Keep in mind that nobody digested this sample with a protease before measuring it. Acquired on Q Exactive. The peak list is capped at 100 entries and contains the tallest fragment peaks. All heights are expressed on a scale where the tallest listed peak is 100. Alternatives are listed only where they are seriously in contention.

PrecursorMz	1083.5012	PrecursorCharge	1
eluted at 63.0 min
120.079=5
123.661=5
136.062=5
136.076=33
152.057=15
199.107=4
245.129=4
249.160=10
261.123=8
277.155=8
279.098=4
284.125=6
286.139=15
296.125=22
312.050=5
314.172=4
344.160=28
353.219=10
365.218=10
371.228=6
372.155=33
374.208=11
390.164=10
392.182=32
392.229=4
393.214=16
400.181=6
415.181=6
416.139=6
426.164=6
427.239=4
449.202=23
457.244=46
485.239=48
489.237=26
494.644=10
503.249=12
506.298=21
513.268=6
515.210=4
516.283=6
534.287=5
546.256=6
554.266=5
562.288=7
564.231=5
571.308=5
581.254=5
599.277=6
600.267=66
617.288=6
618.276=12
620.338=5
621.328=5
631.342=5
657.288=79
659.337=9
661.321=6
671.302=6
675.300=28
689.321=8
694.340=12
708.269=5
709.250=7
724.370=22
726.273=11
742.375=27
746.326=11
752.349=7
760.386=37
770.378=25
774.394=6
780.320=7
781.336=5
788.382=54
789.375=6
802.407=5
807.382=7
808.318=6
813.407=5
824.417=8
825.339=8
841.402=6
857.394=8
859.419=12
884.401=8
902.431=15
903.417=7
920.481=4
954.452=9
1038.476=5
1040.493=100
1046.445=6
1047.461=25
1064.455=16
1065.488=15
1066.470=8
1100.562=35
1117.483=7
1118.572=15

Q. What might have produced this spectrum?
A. EPYLDGINY, 0.99

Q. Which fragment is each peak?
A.
- 136.076: Imm-Y
- 199.107: a_2
- 286.139: int LDG
- 296.125: y_2
- 374.208: int PYL
- 390.164: b_3
- 392.182: int YLD
- 400.181: int DGIN
- 449.202: y_4-NH3
- 485.239: b_4-H2O
- 489.237: int PYLD
- 503.249: b_4
- 546.256: int PYLDG
- 564.231: y_5-NH3
- 581.254: y_5
- 600.267: b_5-H2O
- 618.276: b_5
- 657.288: b_6-H2O
- 659.337: int PYLDGI
- 675.300: b_6
- 694.340: y_6
- 760.386: a_7
- 770.378: b_7-H2O
- 788.382: b_7
- 857.394: y_7
- 884.401: b_8-H2O
- 902.431: b_8
- 954.452: y_8
- 1065.488: prec-H2O
- 1066.470: prec-NH3

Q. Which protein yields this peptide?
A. Structural maintenance of chromosomes protein 1A (SMC1A, Q14683), residues 1105 to 1113.

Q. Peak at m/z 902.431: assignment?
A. The annotation at m/z 902.431 is b_8, which stands for the first 8 residues (EPYLDGIN), charge 1+.